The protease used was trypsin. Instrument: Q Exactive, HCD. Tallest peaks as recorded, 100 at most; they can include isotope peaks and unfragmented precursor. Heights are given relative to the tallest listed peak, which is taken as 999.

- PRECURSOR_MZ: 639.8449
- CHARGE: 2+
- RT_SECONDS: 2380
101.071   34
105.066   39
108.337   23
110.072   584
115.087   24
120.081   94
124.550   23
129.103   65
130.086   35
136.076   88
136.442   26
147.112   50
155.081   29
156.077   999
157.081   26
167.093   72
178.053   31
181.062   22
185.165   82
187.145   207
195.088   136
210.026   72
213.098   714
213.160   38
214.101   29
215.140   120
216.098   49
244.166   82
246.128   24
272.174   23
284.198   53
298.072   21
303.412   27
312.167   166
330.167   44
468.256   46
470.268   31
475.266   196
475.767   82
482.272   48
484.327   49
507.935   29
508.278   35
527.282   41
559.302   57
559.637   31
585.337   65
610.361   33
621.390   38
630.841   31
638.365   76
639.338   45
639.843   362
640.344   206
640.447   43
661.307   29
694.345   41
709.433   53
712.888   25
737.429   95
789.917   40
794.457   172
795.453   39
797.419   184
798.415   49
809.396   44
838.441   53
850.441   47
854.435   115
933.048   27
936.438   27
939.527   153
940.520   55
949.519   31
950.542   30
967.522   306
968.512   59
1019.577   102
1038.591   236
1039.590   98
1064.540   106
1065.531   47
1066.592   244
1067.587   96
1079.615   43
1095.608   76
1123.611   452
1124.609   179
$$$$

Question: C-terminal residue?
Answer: Histidine, written H.

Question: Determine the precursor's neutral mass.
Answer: The expression (m/z − 1.00728) × 2 evaluates to 1277.675 Da.

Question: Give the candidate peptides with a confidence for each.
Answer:
#1 TLDVRPDGIVGH, confident, 99%

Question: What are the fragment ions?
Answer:
* 156.077 = y1
* 213.098 = y2
* 110.072 = H immonium
* 1123.611 = b11
* 639.843 = prec^2
* 967.522 = b9
* 1066.592 = b10
* 1038.591 = a10
* 187.145 = a2
* 640.344 = prec^2 13C
* 475.266 = y9^2
* 797.419 = b7
* 1124.609 = b11 13C
* 312.167 = y3
* 939.527 = a9
* 195.088 = y2-18
* 215.140 = b2
* 854.435 = b8
* 1064.540 = y10
* 1039.590 = a10 13C
* 1067.587 = b10 13C
* 185.165 = internal-IV-28
* 475.767 = y9^2 13C
* 585.337 = b5
* 482.272 = y5
* 468.256 = internal-DVRP
* 330.167 = b3
* 694.345 = y7
* 213.160 = internal-IV
* 949.519 = y9
* 630.841 = prec-18^2
* 214.101 = y2 13C
* 157.081 = y1 13C

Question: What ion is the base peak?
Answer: The signal at m/z 156.077 corresponds to y1, namely the last residue (H), charge 1+.